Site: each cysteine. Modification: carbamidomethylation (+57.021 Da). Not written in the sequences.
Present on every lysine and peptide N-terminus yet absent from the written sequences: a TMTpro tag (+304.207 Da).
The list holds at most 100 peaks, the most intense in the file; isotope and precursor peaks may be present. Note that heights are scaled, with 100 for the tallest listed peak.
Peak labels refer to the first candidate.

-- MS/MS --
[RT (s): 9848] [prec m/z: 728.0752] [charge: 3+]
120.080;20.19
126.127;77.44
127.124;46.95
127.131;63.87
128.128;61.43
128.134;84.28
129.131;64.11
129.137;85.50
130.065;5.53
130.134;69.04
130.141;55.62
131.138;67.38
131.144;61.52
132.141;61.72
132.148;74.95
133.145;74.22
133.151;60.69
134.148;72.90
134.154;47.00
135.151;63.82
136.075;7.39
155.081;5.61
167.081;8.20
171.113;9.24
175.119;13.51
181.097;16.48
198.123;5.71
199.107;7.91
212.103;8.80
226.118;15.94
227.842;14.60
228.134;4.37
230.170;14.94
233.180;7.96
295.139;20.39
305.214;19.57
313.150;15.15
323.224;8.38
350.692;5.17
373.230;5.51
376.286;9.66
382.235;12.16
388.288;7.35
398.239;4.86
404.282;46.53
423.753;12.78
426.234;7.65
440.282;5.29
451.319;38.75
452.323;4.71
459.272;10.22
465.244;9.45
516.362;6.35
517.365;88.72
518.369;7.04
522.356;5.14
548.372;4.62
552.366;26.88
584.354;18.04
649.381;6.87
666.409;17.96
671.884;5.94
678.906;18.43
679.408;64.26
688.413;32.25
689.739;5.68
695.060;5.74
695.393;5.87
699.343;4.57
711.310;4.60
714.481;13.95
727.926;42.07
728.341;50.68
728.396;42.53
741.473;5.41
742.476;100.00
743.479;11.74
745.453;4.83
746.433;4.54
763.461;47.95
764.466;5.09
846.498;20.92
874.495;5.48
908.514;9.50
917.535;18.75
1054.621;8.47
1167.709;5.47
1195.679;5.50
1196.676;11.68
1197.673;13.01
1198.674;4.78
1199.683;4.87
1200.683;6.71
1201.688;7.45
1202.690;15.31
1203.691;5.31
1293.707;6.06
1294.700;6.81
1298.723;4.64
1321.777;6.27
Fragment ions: reporter ion (126.127), reporter ion (127.124), reporter ion (127.131), reporter ion (128.128), reporter ion (128.134), reporter ion (129.131), reporter ion (129.137), reporter ion (130.134), reporter ion (130.141), reporter ion (131.138), reporter ion (131.144), reporter ion (132.141), reporter ion (132.148), reporter ion (133.145), reporter ion (133.151), reporter ion (134.148), reporter ion (134.154), reporter ion (135.151), int PT-CO (171.113), int PT-H2O (181.097), int PQ-CO (198.123), int PT (199.107), int PN (212.103), int PQ (226.118), int NL (228.134), int PTN-H2O (295.139), tag ion (305.214), int PTN (313.150), y4-H2O++ (373.230), a1 (376.286), y4++ (382.235), b1 (404.282), y5-H3PO4++ (423.753), int PTNL (426.234), y1 (451.319), y1 isotope (452.323), y6-H3PO4++ (459.272), b2 (517.365), b2 isotope (518.369), y2 (552.366), y3-NH3 (649.381), y3 (666.409), y10-H3PO4++ (671.884), a4 (714.481), b4 (742.476), b4 isotope (743.479), y4-H2O (745.453), y4-NH3 (746.433), y4 (763.461), y4 isotope (764.466), y5-H3PO4 (846.498), y6-H3PO4 (917.535), b7 (1054.621), b8 (1167.709), b10-H3PO4 (1321.777)
Putative peptide: VLPQPTNLAT[+79.9663]PNTK (confident)
PTMs: phosphorylation on T10; Chemical formula: C82[13C]14H163N20[15N]4O30P; Monoisotopic mass: 2181.2056 Da; Protein's organism: Homo sapiens; Measured neutral mass: 2181.204 Da

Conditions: The sample is from Homo sapiens. Cell pellets lysed in guanidine HCl, reduced, alkylated, LysC/trypsin digested, TMTpro 18-plex labelled and pooled; TiO2 phosphopeptide enrichment with flow-through kept; high-pH reversed-phase fractionation; Orbitrap LC-MS/MS with HCD MS2. The sample: method: TMTpro 18-plex, Orbitrap HCD MS2. The proteins underwent trypsin digestion. Ion dissociation was performed by HCD.